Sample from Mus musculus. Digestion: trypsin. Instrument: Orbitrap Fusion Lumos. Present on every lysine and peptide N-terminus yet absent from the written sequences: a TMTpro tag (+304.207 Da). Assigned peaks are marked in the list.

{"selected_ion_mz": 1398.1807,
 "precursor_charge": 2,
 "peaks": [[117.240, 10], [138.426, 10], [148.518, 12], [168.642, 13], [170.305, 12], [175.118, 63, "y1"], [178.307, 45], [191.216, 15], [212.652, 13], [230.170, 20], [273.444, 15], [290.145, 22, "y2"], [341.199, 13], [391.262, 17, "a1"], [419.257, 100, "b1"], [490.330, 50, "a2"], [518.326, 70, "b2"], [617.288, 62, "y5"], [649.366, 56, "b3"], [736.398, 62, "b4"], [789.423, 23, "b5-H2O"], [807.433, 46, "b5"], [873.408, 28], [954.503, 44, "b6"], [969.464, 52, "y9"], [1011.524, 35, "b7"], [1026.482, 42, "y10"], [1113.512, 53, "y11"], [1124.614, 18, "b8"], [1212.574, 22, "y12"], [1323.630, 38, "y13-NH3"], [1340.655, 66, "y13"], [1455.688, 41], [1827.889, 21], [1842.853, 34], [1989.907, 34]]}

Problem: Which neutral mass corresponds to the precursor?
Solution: 2794.347 Da, obtained as 2 × (m/z − 1.00728).

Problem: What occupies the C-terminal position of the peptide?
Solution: R, that is, arginine.

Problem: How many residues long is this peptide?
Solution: Residue count: 24.

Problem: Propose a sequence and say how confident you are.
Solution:
  NVMSAFGLTDDQVSGPPSAPTEDR (confidence 0.99)

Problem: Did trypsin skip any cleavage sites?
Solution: No missed sites.

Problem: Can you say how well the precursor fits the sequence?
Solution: Since the calculated m/z is 1398.1775, the error works out to +2.3 ppm.

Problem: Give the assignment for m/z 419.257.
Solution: For m/z 419.257, the assignment is b1: the first residue (N), charge 1+.

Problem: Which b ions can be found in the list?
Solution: b1, b2, b3, b4, b5, b6, b7 and b8.